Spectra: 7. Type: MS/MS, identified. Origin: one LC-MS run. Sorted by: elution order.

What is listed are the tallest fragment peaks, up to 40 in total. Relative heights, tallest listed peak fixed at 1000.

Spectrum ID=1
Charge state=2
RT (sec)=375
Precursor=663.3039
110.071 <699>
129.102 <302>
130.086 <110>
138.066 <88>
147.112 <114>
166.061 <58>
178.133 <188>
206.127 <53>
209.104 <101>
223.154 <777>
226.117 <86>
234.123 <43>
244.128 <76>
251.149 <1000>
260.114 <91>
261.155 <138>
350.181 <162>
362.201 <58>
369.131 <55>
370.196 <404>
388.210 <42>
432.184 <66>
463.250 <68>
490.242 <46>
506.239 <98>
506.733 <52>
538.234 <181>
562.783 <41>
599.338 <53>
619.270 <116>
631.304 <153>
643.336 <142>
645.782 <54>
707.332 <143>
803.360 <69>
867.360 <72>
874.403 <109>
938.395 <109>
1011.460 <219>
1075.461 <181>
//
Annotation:
ion	m/z
imm. H	110.071
y1-H2O	129.102
y1-NH3	130.086
y1	147.112
HA internal	209.104
a2	223.154
y2-NH3	244.128
b2	251.149
y2	261.155
y3	362.201
HAC[Carbamidomethyl] internal	369.131
b3-H2O	370.196
b3	388.210
b7++	432.184
y4	463.250
y9++	538.234
b5	619.270
p-CH4SO++	631.304
y6-CH4SO	643.336
y6	707.332
y7	867.360
y8-CH4SO	874.403
y8	938.395
y9-CH4SO	1011.460
y9	1075.461
Putative peptide: HLHAC[Carbamidomethyl]PM[Oxidation]TTNK (prob. 99%)
Explained intensity: 82%; Observed mass: 1324.593 Da

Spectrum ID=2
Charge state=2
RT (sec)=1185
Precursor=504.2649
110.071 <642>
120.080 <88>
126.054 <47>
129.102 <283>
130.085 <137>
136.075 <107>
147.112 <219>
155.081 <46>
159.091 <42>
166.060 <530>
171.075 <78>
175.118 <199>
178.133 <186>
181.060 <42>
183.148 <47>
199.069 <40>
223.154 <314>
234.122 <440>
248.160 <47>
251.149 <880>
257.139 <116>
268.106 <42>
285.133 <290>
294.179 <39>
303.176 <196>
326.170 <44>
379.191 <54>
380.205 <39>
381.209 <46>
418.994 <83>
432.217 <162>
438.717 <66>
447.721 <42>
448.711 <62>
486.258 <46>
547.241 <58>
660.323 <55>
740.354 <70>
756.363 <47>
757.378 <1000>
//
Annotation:
ion	m/z
imm. H	110.071
y1	175.118
a2	223.154
b2	251.149
y2	303.176
PLD internal	326.170
y6++	379.191
y3	432.217
y7-H2O++	438.717
y7++	447.721
y4	547.241
y5	660.323
y6-NH3	740.354
y6	757.378
Putative peptide: LHPLDEQR (prob. 99%)
Explained intensity: 54%; Observed mass: 1006.515 Da

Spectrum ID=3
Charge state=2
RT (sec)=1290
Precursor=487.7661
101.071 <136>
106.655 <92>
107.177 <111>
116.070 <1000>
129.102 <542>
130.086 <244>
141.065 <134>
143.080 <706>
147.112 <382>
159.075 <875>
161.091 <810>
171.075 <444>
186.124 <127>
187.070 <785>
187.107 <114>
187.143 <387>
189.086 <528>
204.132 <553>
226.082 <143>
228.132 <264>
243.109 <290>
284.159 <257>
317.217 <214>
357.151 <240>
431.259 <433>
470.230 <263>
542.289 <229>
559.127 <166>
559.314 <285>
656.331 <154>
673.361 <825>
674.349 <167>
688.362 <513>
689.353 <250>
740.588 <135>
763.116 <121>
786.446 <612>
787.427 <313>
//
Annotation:
ion	m/z
imm. Q	101.071
y1-H2O	129.102
y1-NH3	130.086
y1	147.112
a2	161.091
b2-H2O	171.075
y2-H2O	186.124
y2-NH3	187.107
b2	189.086
y2	204.132
LN internal	228.132
NQ internal	243.109
b3-H2O	284.159
y3	317.217
NQN internal	357.151
y4	431.259
LNQN internal	470.230
y5-NH3	542.289
y5	559.314
y6-NH3	656.331
y6	673.361
y7	786.446
Putative peptide: STLNQNLGK (prob. 99%)
Explained intensity: 57%; Observed mass: 973.518 Da

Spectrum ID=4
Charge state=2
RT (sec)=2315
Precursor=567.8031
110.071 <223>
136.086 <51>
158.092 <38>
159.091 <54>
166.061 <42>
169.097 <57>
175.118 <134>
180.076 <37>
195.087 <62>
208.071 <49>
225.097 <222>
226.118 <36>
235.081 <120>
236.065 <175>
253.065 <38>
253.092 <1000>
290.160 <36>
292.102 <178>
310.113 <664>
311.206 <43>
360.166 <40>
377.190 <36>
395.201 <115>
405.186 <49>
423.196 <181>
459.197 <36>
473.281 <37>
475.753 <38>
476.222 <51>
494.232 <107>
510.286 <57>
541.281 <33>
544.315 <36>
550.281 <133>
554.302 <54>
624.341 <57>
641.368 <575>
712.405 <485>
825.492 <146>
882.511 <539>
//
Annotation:
ion	m/z
imm. H	110.071
y1-NH3	158.092
AP internal	169.097
y1	175.118
HG internal	195.087
a2	225.097
PAG internal	226.118
b2-H2O	235.081
b2	253.092
b3-H2O	292.102
b3	310.113
a4	395.201
b4-H2O	405.186
b4	423.196
y5	473.281
b5-H2O	476.222
b5	494.232
y11++	510.286
y6	544.315
y7-NH3	624.341
y7	641.368
y8	712.405
y9	825.492
y10	882.511
Putative peptide: DHGIAPAGLGAR (prob. 99%)
Explained intensity: 85%; Observed mass: 1133.592 Da

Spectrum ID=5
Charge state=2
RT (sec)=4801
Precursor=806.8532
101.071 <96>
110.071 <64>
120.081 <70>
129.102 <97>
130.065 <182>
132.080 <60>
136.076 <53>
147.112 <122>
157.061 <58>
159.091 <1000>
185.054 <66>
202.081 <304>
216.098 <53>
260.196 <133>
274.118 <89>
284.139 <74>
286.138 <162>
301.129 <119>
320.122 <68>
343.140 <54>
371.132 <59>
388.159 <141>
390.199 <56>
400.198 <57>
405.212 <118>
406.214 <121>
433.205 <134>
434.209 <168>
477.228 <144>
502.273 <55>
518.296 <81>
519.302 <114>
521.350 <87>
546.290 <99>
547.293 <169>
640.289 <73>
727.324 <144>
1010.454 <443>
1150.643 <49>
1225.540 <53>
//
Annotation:
ion	m/z
imm. Q	101.071
y1-H2O	129.102
imm. Y	136.076
y1	147.112
imm. W	159.091
b2-NH3	185.054
b2	202.081
SQ internal	216.098
WS internal	274.118
PW internal	284.139
NW internal	301.129
b3-NH3	371.132
b3	388.159
y3	390.199
y4	477.228
y5	640.289
y6	727.324
y8	1010.454
y10	1225.540
Putative peptide: SNWSQPWSYSNEK (prob. 99%)
Explained intensity: 60%; Observed mass: 1611.692 Da

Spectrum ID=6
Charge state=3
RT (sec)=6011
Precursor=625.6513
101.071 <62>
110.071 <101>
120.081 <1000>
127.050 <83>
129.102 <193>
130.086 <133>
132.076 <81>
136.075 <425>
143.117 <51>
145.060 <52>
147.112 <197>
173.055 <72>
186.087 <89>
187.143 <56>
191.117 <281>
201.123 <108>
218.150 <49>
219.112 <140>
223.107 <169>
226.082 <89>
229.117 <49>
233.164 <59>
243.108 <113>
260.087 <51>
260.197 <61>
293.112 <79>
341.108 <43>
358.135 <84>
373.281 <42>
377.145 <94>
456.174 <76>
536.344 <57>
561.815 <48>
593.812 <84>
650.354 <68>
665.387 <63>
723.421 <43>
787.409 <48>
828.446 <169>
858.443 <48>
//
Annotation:
ion	m/z
imm. Q	101.071
imm. H	110.071
imm. F	120.081
GS-H2O internal	127.050
y1-H2O	129.102
y1-NH3	130.086
GS internal	145.060
y1	147.112
AN internal	186.087
a2	191.117
y2-NH3	201.123
y2	218.150
b2	219.112
DI internal	229.117
NQ internal	243.108
NQD internal	358.135
y12-CH4SO++	561.815
y12++	593.812
y6	650.354
y7	787.409
y8	858.443
Putative peptide: FANQDIAGSIAHATM[Oxidation]LAK (prob. 90%)
Explained intensity: 63%; Observed mass: 1873.932 Da

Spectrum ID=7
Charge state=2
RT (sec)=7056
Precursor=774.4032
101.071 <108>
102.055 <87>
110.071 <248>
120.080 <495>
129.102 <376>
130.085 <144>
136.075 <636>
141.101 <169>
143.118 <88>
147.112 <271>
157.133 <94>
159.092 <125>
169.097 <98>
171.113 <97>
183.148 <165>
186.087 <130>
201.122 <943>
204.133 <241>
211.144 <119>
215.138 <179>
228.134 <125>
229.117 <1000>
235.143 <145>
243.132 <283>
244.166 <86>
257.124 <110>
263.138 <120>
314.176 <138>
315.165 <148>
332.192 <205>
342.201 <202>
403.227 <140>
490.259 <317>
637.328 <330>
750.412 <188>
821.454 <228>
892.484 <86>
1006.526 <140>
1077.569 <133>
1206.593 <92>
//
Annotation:
ion	m/z
imm. Q	101.071
imm. E	102.055
imm. F	120.080
y1-H2O	129.102
y1-NH3	130.085
y1	147.112
AN internal	186.087
a2	201.122
y2	204.133
LE-CO internal	215.138
b2	229.117
LE internal	243.132
ANA internal	257.124
y3-NH3	315.165
y3	332.192
b3	342.201
y4	403.227
y5	490.259
y6	637.328
y7	750.412
y8	821.454
y9	892.484
y10	1006.526
y11	1077.569
Putative peptide: DLLEANAAIFSAQGK (prob. 99%)
Explained intensity: 72%; Observed mass: 1546.792 Da

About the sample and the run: Cleavage enzyme: trypsin. Fragmentation by HCD; spectra measured on Q Exactive.